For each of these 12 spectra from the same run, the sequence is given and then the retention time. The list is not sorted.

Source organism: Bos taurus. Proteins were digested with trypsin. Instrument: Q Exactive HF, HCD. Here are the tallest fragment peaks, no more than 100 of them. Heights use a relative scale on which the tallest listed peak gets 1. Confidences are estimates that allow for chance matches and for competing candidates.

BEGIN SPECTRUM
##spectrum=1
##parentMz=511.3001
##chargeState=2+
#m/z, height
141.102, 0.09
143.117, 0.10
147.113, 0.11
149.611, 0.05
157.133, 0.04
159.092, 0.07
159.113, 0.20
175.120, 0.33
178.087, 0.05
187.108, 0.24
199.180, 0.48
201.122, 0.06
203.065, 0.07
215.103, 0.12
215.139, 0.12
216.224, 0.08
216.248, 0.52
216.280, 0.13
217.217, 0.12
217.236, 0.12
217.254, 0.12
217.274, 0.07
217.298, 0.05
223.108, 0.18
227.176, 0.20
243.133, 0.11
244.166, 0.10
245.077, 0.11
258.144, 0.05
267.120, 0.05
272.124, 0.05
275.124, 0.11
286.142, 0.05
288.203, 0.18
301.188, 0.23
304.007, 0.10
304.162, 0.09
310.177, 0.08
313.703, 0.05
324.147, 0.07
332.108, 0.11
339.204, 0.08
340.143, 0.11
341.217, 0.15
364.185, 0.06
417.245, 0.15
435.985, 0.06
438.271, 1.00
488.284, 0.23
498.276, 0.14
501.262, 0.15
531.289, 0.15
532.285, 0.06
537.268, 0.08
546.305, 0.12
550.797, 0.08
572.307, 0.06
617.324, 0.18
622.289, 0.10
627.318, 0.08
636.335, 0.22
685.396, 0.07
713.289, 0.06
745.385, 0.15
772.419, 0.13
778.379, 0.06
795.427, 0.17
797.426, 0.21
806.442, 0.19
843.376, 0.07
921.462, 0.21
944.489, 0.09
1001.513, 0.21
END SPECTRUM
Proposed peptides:
1. LLELDPPPK (prob. 95%)
Peak labels: 147.11 y1; 199.18 a2; 227.18 b2; 244.17 y2; 341.22 y3; 438.27 y4; 795.43 y7
Probably co-isolated: VGGHAAEYGAEALER (3+), giving 175.12 y1; 304.16 y2; 417.25 y3; 488.28 y4; 617.32 y5; 745.39 y7
RT: 56.2 min

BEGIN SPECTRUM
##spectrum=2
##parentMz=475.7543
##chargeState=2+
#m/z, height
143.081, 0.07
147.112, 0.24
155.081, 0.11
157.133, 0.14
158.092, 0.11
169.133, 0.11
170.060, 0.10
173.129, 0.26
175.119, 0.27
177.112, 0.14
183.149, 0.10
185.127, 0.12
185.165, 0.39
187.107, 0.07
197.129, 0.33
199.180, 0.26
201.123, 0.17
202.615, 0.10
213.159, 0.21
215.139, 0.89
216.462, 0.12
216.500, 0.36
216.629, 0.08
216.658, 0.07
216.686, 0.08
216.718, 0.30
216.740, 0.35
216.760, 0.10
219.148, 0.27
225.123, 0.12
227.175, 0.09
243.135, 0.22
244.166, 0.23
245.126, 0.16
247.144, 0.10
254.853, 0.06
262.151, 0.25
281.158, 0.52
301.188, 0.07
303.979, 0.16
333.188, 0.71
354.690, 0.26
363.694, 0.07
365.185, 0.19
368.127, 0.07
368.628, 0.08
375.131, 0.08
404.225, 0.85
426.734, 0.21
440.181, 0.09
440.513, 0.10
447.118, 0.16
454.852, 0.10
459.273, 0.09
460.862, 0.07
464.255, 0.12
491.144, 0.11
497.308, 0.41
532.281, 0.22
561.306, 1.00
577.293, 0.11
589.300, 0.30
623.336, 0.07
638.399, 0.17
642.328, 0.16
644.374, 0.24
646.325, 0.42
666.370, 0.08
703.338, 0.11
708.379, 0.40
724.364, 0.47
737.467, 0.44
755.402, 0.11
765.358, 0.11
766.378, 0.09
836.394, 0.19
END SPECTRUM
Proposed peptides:
1. EIFPVM[+15.9949]AK (prob. 95%)
Peak labels: 147.11 y1; 201.12 y2-17; 215.14 a2; 225.12 b2-18; 243.14 b2; 281.16 y5^2; 301.19 y3-64; 354.69 y6^2; 365.19 y3; 464.26 y4; 497.31 y5-64; 561.31 y5; 644.37 y6-64; 708.38 y6
RT: 50.6 min

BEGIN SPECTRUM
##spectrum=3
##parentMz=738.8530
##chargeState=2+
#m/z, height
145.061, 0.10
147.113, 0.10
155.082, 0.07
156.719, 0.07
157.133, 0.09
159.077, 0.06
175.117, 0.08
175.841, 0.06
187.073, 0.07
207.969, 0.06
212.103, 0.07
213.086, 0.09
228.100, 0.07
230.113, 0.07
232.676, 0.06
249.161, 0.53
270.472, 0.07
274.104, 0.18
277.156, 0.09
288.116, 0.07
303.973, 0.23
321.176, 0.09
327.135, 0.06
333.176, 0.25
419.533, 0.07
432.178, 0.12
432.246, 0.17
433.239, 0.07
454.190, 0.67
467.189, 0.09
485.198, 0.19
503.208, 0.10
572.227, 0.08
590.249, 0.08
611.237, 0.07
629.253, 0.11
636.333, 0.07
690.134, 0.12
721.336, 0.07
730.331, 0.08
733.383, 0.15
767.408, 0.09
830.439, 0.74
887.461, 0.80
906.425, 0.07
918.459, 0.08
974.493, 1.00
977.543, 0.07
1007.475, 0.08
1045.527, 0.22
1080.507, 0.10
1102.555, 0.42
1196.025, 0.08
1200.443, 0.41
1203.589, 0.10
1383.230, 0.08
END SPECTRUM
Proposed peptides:
1. SGETGASGPPGFVGEK (prob. 99%)
Peak labels: 145.06 b2; 147.11 y1; 155.08 internal GP; 159.08 internal TG; 187.07 internal GE; 212.10 internal TGA-18; 230.11 internal TGA; 274.10 b3; 288.12 internal GET; 333.18 y3; 432.18 b5; 432.25 y4; 485.20 b6-18; 503.21 b6; 572.23 b7-18; 590.25 b7; 629.25 b8-18; 636.33 y6; 730.33 parent-17^2; 733.38 y7; 830.44 y8; 887.46 y9; 974.49 y10; 1045.53 y11; 1102.56 y12; 1203.59 y13
RT: 39.3 min

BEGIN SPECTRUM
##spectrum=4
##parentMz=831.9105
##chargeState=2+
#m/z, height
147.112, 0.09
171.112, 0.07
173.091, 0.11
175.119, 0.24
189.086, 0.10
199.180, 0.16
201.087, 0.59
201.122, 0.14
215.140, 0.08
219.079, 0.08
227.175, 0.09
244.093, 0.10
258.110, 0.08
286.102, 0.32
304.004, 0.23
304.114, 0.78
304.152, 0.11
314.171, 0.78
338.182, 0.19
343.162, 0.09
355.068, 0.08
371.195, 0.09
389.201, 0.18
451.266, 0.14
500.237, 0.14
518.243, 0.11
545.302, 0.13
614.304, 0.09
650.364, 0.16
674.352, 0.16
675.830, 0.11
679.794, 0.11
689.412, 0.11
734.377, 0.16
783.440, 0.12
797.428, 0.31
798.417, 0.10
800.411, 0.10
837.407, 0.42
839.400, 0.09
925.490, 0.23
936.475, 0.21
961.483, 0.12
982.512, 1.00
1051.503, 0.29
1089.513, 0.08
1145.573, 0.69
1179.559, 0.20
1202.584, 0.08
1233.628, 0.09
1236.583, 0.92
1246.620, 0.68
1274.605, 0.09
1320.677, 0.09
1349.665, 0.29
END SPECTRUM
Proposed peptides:
1. TSDITYGQFAQLYR (prob. 99%)
Peak labels: 175.12 y1; 189.09 b2; 215.14 internal IT; 286.10 b3-18; 304.11 b3; 338.18 y2; 451.27 y3; 500.24 b5-18; 518.24 b5; 650.36 y5; 797.43 y6; 925.49 y7; 982.51 y8; 1145.57 y9; 1246.62 y10
RT: 76.6 min

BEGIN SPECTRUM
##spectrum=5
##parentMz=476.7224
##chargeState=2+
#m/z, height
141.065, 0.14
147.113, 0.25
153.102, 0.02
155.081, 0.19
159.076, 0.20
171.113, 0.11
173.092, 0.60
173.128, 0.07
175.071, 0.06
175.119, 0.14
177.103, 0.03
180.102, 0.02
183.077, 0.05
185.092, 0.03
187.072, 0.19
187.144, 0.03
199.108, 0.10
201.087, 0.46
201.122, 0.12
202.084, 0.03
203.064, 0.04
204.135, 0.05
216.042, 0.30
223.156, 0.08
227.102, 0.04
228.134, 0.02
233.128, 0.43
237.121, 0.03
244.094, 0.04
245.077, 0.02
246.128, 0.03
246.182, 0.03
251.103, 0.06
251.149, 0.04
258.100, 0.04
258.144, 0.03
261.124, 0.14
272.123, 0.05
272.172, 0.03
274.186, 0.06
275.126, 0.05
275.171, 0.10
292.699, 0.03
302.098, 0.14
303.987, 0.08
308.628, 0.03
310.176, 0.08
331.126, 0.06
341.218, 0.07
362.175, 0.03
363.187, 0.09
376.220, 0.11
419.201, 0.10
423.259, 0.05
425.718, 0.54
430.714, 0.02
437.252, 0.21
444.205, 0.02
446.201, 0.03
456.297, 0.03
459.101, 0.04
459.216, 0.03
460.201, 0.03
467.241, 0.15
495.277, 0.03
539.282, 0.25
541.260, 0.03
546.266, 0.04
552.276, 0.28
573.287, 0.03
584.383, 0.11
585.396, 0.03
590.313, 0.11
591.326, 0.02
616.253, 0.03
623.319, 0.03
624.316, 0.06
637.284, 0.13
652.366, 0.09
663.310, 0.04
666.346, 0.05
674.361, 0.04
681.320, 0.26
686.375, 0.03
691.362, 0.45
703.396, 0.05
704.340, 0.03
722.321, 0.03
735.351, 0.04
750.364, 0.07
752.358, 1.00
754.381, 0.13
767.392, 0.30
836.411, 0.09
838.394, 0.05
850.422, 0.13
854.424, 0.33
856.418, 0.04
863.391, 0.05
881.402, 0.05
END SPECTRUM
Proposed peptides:
1. AEAEDYVR (prob. 99%)
Peak labels: 173.09 a2; 175.12 y1; 183.08 b2-18; 201.09 b2; 272.12 b3; 274.19 y2; 437.25 y3; 552.28 y4; 663.31 y5-18; 681.32 y5; 752.36 y6; 863.39 y7-18; 881.40 y7
RT: 25.7 min

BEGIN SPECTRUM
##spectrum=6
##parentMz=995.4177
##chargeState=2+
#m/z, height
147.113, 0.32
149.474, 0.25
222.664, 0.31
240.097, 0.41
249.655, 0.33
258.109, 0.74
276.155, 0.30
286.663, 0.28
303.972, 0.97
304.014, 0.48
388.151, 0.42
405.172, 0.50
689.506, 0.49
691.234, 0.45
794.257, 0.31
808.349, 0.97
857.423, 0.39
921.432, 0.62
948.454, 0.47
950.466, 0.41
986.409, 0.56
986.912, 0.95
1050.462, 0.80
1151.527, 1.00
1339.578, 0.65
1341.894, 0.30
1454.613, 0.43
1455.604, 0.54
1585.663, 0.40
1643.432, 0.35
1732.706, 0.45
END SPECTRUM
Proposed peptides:
1. QEFMDGMTELGC[+57.0215]DSIEK (prob. 99%)
Peak labels: 147.11 y1; 240.10 b2-18; 258.11 b2; 276.16 y2; 388.15 b3-17; 405.17 b3; 691.23 b6-17; 808.35 y7; 921.43 y8; 986.41 parent-18^2; 986.91 parent-17^2; 1050.46 y9; 1151.53 y10; 1339.58 y12; 1454.61 y13; 1455.60 y13 M+1; 1585.66 y14; 1732.71 y15
RT: 76.7 min

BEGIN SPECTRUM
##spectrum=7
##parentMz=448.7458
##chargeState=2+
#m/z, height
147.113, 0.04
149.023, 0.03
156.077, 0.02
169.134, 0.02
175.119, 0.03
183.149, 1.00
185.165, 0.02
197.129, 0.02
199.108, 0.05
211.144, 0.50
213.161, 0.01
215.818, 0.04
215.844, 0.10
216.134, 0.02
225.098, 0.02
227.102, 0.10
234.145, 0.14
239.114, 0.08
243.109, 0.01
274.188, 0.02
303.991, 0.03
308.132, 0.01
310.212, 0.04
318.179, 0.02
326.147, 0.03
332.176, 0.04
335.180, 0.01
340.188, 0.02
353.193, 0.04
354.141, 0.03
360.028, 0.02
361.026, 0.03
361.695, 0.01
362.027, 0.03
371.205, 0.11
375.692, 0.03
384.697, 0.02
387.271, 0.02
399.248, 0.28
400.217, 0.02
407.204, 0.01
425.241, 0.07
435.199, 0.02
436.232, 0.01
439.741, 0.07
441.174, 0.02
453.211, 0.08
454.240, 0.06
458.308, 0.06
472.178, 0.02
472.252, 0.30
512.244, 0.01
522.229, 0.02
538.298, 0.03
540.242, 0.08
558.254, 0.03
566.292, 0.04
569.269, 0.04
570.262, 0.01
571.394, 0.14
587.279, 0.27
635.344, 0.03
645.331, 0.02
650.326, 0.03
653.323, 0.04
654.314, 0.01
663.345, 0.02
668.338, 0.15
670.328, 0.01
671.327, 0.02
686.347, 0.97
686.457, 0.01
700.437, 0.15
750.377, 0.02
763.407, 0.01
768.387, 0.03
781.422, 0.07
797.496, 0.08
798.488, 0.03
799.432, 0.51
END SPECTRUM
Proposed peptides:
1. PLEAQNPK (prob. 85%)
Peak labels: 147.11 y1; 183.15 a2; 211.14 b2; 243.11 internal QN; 340.19 b3; 400.22 y7^2; 439.74 parent-18^2; 653.32 b6; 668.34 y6-18; 686.35 y6; 750.38 b7; 781.42 y7-18; 799.43 y7
RT: 64.0 min

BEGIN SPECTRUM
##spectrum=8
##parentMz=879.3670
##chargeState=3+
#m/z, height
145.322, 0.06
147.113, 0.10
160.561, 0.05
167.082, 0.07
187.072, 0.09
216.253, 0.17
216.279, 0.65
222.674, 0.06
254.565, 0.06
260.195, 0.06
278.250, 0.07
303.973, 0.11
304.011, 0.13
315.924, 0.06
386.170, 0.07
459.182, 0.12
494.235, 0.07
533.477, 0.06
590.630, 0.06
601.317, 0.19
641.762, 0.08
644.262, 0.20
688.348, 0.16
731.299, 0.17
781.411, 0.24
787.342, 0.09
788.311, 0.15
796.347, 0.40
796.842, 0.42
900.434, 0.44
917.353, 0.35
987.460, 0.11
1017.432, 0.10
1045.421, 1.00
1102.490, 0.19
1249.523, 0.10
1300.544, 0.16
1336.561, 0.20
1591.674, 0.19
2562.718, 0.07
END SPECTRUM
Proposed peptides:
1. RGGDEESGEQPSASM[+15.9949]DSPDSPDELK (prob. 99%)
Peak labels: 147.11 y1; 187.07 internal GE; 260.20 y2; 459.18 b9^2; 494.24 y9^2; 601.32 y5; 641.76 b13-18^2; 644.26 b6; 688.35 y6; 731.30 b7; 787.34 y15-18^2; 788.31 b8; 796.35 y15^2; 796.84 y15^2 M+1; 900.43 y8; 917.35 b9; 987.46 y9; 1045.42 b10; 1102.49 y10; 1249.52 y11; 1300.54 b13; 1336.56 y12; 1591.67 y15
RT: 30.6 min

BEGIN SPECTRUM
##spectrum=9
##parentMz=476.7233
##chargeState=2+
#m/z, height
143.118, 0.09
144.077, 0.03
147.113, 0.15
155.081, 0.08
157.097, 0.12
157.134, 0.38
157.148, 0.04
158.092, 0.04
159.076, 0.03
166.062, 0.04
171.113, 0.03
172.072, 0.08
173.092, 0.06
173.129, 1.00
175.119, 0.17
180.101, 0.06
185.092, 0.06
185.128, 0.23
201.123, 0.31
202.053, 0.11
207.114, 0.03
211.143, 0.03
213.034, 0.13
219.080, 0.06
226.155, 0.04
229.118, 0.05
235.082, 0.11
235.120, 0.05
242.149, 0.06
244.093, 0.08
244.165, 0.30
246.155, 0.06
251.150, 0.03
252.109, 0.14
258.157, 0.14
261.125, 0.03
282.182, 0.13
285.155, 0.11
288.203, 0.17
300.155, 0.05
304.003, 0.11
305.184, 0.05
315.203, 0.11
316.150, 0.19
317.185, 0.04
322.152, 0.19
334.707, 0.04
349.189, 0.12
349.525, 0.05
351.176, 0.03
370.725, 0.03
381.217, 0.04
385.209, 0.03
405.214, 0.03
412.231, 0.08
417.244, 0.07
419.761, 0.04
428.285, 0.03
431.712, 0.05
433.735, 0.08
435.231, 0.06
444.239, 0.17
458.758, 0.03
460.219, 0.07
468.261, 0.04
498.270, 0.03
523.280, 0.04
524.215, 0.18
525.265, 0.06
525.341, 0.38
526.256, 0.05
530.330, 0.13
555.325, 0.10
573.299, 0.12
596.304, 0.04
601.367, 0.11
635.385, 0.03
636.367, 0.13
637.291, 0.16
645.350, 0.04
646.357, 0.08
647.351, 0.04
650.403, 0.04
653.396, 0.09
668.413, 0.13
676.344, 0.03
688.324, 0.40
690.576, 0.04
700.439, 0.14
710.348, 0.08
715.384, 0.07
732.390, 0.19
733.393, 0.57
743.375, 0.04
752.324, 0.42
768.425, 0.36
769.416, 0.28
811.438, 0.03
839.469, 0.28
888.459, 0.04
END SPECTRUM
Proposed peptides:
1. SLDLSDM[+15.9949]R (prob. 95%)
Peak labels: 158.09 y1-17; 173.13 a2; 175.12 y1; 201.12 b2; 258.16 y2-64; 316.15 b3; 322.15 y2; 524.22 y4; 573.30 y5-64; 637.29 y5; 688.32 y6-64; 752.32 y6
Probably co-isolated: NGLILHTGK (2+), giving 147.11 y1; 172.07 b2; 285.16 b3; 305.18 y3; 555.33 y5; 668.41 y6
RT: 32.6 min

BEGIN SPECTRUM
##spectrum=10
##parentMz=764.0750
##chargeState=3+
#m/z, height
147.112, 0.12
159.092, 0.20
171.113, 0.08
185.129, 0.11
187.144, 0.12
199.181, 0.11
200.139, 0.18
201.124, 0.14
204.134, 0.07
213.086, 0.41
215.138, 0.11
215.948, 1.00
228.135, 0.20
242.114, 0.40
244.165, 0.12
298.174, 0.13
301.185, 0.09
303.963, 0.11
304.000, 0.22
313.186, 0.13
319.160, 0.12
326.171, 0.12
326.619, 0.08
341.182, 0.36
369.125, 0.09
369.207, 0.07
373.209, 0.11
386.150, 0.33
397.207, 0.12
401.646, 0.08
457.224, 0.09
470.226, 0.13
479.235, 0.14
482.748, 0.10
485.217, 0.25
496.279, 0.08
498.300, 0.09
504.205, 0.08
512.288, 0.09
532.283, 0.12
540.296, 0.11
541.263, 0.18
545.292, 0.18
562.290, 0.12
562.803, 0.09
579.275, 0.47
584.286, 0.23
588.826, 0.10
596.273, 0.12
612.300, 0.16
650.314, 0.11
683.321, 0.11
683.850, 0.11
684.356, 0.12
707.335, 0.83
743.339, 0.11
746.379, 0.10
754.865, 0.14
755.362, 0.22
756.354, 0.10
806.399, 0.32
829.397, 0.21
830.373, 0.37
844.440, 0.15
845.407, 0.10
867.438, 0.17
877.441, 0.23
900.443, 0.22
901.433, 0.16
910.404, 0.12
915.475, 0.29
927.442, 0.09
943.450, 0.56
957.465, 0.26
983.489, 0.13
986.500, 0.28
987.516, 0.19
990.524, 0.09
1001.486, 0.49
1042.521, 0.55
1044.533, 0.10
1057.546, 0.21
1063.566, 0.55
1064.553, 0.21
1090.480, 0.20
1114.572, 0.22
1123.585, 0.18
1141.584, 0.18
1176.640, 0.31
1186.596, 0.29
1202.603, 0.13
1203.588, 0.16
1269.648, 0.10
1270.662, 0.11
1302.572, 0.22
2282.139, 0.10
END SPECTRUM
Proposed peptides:
1. ALAFHPTEPVLITASEDHTLK (prob. 99%)
Peak labels: 147.11 y1; 185.13 b2; 482.75 b9^2; 498.30 y4; 532.28 b10^2; 540.30 b5; 588.83 b11^2; 829.40 y7; 867.44 b8; 900.44 y8; 983.49 y9-18; 1001.49 y9; 1044.53 y19-18^2; 1063.57 b10; 1114.57 y10; 1176.64 b11
Probably co-isolated: NIGDINQDGYPDIAVGAPYDGK (3+), giving 204.13 y2; 228.14 b2; 319.16 y3; 579.28 y5; 650.31 y6; 707.34 y7; 806.40 y8; 877.44 y9; 990.52 y10; 1090.48 b10; 1202.60 y12
RT: 76.6 min

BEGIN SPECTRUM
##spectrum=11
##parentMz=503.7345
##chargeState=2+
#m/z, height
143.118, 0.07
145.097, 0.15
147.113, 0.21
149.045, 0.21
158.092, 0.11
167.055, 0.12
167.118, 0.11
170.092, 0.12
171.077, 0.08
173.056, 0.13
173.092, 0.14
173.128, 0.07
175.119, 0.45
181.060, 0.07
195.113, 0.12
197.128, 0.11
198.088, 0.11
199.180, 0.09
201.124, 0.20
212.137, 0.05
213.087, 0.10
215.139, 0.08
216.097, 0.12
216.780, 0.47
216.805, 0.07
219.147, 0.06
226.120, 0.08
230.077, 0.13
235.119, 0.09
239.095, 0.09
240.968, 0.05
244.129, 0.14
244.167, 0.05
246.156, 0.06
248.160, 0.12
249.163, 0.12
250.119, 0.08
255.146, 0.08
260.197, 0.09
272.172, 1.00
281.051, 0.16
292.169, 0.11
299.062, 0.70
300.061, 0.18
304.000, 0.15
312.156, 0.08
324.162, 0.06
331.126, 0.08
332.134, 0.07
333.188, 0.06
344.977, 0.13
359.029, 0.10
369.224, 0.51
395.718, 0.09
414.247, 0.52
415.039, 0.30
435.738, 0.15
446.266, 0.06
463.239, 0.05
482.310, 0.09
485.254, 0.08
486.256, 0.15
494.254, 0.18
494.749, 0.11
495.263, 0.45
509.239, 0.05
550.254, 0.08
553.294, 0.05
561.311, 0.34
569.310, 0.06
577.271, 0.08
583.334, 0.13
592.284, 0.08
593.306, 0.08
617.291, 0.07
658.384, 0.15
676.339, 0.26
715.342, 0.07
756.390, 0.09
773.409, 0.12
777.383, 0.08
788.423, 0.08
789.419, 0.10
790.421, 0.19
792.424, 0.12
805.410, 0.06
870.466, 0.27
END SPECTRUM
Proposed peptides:
1. DGGTDFPAAR (prob. 99%)
Peak labels: 158.09 y1-17; 173.06 b2; 175.12 y1; 230.08 b3; 246.16 y2; 331.13 b4; 414.25 y4; 561.31 y5; 676.34 y6; 777.38 y7
RT: 30.9 min

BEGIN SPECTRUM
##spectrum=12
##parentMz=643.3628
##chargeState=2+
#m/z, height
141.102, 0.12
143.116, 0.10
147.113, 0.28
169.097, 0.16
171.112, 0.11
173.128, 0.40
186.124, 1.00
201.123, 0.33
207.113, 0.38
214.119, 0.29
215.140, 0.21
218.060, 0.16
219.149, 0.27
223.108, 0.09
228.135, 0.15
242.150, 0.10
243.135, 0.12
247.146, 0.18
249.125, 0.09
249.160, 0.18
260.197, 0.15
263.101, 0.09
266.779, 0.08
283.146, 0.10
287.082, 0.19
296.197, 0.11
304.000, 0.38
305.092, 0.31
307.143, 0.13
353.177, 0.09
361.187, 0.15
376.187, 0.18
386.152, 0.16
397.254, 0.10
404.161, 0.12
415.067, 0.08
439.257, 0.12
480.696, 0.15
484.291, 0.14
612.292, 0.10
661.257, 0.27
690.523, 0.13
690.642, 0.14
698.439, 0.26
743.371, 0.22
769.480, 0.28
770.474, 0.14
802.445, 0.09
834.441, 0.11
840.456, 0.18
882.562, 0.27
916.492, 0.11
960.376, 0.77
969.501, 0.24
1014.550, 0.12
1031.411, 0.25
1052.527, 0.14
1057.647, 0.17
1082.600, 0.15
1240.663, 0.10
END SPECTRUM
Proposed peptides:
1. C[+57.0215]GSVIAPIIDLK (prob. 99%)
Peak labels: 147.11 y1; 218.06 b2; 260.20 y2; 287.08 b3-18; 305.09 b3; 386.15 b4-18; 404.16 b4; 698.44 y6; 769.48 y7; 882.56 y8
Probably co-isolated: ISIEMNGTLEDQLSHLK (3+), giving 201.12 b2; 397.25 y3; 484.29 y4; 840.46 y7; 969.50 y8
RT: 86.8 min